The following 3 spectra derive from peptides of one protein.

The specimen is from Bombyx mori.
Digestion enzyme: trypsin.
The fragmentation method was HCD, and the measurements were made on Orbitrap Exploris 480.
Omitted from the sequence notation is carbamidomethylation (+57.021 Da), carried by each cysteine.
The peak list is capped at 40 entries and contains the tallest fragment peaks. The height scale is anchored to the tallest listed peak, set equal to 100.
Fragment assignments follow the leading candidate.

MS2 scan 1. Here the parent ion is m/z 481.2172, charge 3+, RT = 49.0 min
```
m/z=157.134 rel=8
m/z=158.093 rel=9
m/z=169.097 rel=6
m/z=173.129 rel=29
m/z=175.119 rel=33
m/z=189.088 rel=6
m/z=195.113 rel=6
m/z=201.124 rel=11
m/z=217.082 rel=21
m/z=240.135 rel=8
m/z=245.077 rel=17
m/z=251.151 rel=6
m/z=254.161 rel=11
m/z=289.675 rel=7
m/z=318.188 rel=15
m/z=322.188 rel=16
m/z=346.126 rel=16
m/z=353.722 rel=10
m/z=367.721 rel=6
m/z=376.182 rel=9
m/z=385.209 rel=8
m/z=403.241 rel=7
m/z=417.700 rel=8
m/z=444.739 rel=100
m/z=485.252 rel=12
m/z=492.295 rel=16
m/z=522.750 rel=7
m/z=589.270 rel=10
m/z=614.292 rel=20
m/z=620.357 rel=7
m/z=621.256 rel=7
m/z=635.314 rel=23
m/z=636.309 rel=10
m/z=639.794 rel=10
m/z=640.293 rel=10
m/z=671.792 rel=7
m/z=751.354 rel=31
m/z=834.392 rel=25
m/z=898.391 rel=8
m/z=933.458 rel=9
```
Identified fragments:
y1 +R 175.119
y2 +F 322.188
y3 +Y 485.252
y4 +E 614.292
y5 +H 751.354
y5 2+ 376.182
y6 +M(+15.99) 898.391
y10 2+ 671.792
b2 +VT 201.124
y1-NH3 158.093
y6-CH4SO 834.392
y7-CH4SO 933.458
y10-CH4SO 2+ 639.794
a2 173.129
internal TDE 346.126
y10-CH4SO 2+ isotope 640.293
Hits: {"VTDEVM(+15.99)HEYFR": "99%"}

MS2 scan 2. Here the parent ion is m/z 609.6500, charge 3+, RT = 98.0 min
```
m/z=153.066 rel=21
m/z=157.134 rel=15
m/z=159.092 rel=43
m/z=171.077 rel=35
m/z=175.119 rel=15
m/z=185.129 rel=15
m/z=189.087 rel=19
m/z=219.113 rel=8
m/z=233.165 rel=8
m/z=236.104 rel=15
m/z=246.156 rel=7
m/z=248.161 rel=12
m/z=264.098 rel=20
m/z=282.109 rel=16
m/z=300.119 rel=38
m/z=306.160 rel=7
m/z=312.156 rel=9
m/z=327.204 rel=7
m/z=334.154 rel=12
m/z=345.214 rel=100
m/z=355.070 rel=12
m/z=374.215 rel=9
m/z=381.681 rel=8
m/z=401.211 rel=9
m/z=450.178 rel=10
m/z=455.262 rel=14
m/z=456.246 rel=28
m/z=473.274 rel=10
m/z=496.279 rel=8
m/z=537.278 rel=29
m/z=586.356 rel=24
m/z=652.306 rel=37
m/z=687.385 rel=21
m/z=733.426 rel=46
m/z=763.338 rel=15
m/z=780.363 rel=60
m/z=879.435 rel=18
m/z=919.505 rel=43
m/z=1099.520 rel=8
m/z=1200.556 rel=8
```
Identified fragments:
y1 +R 175.119
y2 +A 246.156
y3 +Q 374.215
y4 +Y 537.278
y5 +D 652.306
y6 +Q 780.363
y7 +V 879.435
y9 +GY 1099.520
y10 +T 1200.556
b2 +IA 185.129
y6-NH3 763.338
y6-H2O 2+ 381.681
b5-H2O 496.279
a2 157.134
Hits: {"IAIDTITGYVQDYQAR": "99%"}

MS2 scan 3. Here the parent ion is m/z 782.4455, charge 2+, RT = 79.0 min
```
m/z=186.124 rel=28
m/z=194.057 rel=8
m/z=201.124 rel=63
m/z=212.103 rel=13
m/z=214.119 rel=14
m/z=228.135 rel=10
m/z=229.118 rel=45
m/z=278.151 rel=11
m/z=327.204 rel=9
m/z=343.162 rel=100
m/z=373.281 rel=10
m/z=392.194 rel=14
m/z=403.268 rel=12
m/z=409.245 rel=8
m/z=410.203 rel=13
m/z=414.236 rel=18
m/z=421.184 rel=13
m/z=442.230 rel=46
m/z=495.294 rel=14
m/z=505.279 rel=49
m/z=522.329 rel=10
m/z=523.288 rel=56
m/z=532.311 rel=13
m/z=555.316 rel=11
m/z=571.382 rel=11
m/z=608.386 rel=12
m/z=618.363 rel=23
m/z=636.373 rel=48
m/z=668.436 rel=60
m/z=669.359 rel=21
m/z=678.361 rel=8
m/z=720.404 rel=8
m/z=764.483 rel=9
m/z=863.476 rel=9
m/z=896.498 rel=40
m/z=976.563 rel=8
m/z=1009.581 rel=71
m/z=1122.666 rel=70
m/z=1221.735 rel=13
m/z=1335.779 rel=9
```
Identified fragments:
y4 403.268
y5 +E 532.311
y8 +NLH 896.498
y9 +L 1009.581
y10 +I 1122.666
y11 +V 1221.735
y12 +N 1335.779
b2 +DL 229.118
b3 +N 343.162
b4 +V 442.230
b5 +I 555.316
a2 201.124
a4 414.236
internal GK 186.124
internal NV 214.119
internal LN 228.135
internal LNV 327.204
Hits: {"DLNVILNLHEAGKK": "99%"}

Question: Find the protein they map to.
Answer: Tryptophan--tRNA ligase, cytoplasmic (A0A8R1WEP8).

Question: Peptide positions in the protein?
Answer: DLNVILNLHEAGKK (75-88), IAIDTITGYVQDYQAR (365-380), VTDEVMHEYFR (384-394).

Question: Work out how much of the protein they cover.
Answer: They account for 41 of the protein's 400 residues (10%).